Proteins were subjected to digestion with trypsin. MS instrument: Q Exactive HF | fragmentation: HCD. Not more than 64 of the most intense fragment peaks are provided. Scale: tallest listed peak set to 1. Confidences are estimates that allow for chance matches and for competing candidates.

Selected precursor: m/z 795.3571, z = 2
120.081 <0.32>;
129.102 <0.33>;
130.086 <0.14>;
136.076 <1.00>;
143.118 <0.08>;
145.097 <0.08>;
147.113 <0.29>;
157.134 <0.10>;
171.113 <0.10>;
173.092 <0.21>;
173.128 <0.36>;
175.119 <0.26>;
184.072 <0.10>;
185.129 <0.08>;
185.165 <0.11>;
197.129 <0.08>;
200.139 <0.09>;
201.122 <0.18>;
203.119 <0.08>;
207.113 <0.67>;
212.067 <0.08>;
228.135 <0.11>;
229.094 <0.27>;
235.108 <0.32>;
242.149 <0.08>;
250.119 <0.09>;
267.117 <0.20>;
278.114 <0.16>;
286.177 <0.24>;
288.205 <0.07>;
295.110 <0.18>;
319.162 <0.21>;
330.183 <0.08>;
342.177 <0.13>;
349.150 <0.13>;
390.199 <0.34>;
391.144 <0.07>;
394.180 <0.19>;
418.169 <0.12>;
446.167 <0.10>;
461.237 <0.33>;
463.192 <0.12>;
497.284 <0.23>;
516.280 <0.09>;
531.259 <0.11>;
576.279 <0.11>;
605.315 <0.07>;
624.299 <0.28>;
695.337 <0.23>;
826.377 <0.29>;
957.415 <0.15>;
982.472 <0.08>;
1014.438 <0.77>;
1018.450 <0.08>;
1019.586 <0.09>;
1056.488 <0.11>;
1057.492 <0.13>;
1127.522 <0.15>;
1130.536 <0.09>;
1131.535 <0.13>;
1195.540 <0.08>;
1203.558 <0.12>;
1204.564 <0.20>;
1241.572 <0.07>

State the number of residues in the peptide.
Number of residues: 15.

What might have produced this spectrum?
- AYNNLGMMAYAAGDK (secure)

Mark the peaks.
y(1) 147.113
y(3) 319.162
y(4) 390.199
y(5) 461.237
y(6) 624.299
y(7) 695.337
y(8) 826.377
y(9) 957.415
y(10) 1014.438
y(11) 1127.522
y(12) 1241.572
b(2) 235.108
b(3) 349.150
b(4) 463.192
b(5) 576.279
y(1)-H2O 129.102
y(1)-NH3 130.086
b(4)-NH3 446.167
a(2) 207.113
internal-LG-CO 143.118
internal-LG 171.113
internal-NL-CO 200.139
internal-NL 228.135
internal-NN 229.094
internal-YN-CO 250.119
internal-YN 278.114
internal-NNL 342.177
internal-GMMA 391.144
Imm-Y 136.076

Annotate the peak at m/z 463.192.
The identity of the m/z 463.192 peak is b(4): the first 4 residues (AYNN), charge 1+.

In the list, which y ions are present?
y1, y3, y4, y5, y6, y7, y8, y9, y10, y11 and y12.

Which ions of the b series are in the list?
b2, b3, b4 and b5.